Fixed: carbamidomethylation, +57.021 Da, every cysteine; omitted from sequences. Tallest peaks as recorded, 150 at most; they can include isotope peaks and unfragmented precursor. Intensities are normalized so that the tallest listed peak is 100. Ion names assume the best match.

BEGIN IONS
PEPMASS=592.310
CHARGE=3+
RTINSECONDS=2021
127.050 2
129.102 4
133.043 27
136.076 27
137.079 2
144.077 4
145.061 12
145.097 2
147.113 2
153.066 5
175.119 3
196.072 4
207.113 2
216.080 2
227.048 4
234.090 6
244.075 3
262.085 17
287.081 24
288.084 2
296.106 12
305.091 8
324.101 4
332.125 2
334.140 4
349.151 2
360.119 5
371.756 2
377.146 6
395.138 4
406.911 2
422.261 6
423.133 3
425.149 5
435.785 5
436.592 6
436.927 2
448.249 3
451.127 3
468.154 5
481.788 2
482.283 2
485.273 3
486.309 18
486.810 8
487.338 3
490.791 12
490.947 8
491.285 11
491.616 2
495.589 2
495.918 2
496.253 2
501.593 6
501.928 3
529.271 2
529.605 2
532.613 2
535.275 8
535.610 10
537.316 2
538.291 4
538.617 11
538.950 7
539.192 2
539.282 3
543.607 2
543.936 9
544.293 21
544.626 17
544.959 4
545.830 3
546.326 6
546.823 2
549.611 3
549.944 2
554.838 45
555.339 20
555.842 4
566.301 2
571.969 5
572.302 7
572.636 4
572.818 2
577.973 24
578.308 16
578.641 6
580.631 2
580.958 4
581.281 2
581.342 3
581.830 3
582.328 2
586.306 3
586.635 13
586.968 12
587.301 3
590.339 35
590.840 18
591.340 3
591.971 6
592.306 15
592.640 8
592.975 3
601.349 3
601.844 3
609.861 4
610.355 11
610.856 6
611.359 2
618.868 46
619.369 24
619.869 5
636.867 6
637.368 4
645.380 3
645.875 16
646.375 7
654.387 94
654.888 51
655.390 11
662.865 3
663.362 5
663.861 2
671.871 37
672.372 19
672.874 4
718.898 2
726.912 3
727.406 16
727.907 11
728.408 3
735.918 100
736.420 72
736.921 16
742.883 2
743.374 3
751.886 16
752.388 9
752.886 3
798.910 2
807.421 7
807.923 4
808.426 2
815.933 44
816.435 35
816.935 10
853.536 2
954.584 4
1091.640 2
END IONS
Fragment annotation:
y1	147.11
y4	487.34
y6++	371.76
y7++	435.79
y8++	486.31
y9++	554.84
y10++	618.87
y11++	654.39
y11+++	436.59
y12++	735.92
y12+++	490.95
y13++	815.93
y13+++	544.29
b1	145.06
b2	305.09
b3	468.15
b4	539.19
y1-H2O	129.10
y7-NH3	853.54
y8-NH3	954.58
y9-NH3	1091.64
y9-H2O++	545.83
y9-NH3++	546.33
y10-H2O++	609.86
y10-NH3++	610.36
y11-H2O++	645.38
y11-NH3++	645.88
y12-H2O++	726.91
y12-NH3++	727.41
y13-NH3++	807.42
b2-H2O	287.08
precursor-H2O+++	586.31
precursor-NH3+++	586.64
precursor+++	592.31
int(CY-CO)	296.11
int(CY)	324.10
int(CYA)	395.14
imm. C(cam)	133.04
imm. Y	136.08
imm. Y isotope	137.08
b2-H2O isotope	288.08
y11+++ isotope	436.93
y8++ isotope	486.81
y12+++ isotope	491.29
y12+++ 2nd isotope	491.62
y13+++ isotope	544.63
y13+++ 2nd isotope	544.96
y9-NH3++ isotope	546.82
y9++ isotope	555.34
y9++ 2nd isotope	555.84
precursor-NH3+++ isotope	586.97
precursor-NH3+++ 2nd isotope	587.30
precursor+++ isotope	592.64
precursor+++ 2nd isotope	592.98
y10-NH3++ isotope	610.86
y10-NH3++ 2nd isotope	611.36
y10++ isotope	619.37
y10++ 2nd isotope	619.87
y11-NH3++ isotope	646.38
y11++ isotope	654.89
y11++ 2nd isotope	655.39
y12-NH3++ isotope	727.91
y12-NH3++ 2nd isotope	728.41
y12++ isotope	736.42
y12++ 2nd isotope	736.92
y13-NH3++ isotope	807.92
y13-NH3++ 2nd isotope	808.43
y13++ isotope	816.44
y13++ 2nd isotope	816.94
Best hit: [Carbamyl]-TCYAQHTQVRAIRK
Reliability: very likely, 90%
Alternatives: -
Modified residues: carbamylation on the N-terminus
Elemental formula: C74H123N27O22S
Calculated monoisotopic mass: 1773.9057 Da
Intensity explained: 68%
Backbone bonds with an ion: 10 of 13
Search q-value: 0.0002
Protein: Small ribosomal subunit protein eS1 (LOC113498677, A0A7E5W2S7)
Position in protein: 156-169
Species: Trichoplusia ni
Order taken from the database: V9-R10, A11-R13

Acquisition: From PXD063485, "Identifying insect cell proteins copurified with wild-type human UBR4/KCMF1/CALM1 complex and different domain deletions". The sample derives from Trichoplusia ni. Experimental condition: strain: High Five cells; material: purified recombinant human UBR4/KCMF1/CALM1 complex with copurified insect proteins; extract: HisTrap affinity and size-exclusion purification. The proteins underwent trypsin digestion. Mass spectrometer Orbitrap Exploris 480, fragmentation HCD.